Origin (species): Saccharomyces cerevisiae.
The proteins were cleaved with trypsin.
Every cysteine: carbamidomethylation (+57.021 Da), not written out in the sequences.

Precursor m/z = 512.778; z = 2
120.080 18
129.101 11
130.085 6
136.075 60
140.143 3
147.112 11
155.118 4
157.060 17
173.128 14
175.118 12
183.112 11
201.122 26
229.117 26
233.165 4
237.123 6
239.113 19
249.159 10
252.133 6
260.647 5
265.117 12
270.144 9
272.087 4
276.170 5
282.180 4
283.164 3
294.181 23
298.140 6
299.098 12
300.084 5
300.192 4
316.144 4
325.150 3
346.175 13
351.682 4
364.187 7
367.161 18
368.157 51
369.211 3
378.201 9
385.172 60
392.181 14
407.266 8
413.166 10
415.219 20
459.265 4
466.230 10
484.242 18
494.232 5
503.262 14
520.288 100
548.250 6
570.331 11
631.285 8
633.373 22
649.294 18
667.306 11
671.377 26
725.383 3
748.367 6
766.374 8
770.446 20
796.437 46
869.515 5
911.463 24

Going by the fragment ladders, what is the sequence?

The uncharged mass of the precursor at m/z 512.778 (2+) is 1023.541 Da.

y series, C-terminal end first, starting from the mass of water plus a proton (19.018):
y1 175.118: +156.100 = R
y? 520.288: +345.170 = unidentified residues
y? 633.373: +113.085 = L/I
y? 796.437: +163.064 = Y
y? 911.463: +115.026 = D
Delta mass, final y ion to intact peptide (MH+): 113.09 = L/I

b ions in order from the N-terminus, measured from a proton (1.007):
b2 229.117: +228.110 = perhaps D + L/I, or E + V, or M + P (order unknown)
b3 392.181: +163.064 = Y

What the steps support is LDYL[345.170]R; they leave the rest open. Leu and Ile weigh the same, so both are written L.

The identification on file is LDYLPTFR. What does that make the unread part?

PTF weighs 345.169, for the gap of 345.170.
Its calculated mass is 1023.539 Da, and the precursor gives 1023.541.

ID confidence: firm, 99%
Annotated peaks: 120.080 immonium F | 136.075 immonium Y | 175.118 y1 | 201.122 a2 | 229.117 b2 | 252.133 y4-NH3++ | 260.647 y4++ | 346.175 internal-PTF | 364.187 a3 | 392.181 b3 | 503.262 y4-NH3 | 520.288 y4 | 633.373 y5 | 796.437 y6 | 911.463 y7
Probably co-isolated: THEPTTVVTYLFK/3 at m/z 512.61, with 147.112 y1 | 239.113 b2 | 294.181 y2 | 368.157 b3 | 407.266 y3 | 570.331 y4 | 667.306 b6 | 671.377 y5 | 766.374 b7 | 770.446 y6 | 869.515 y7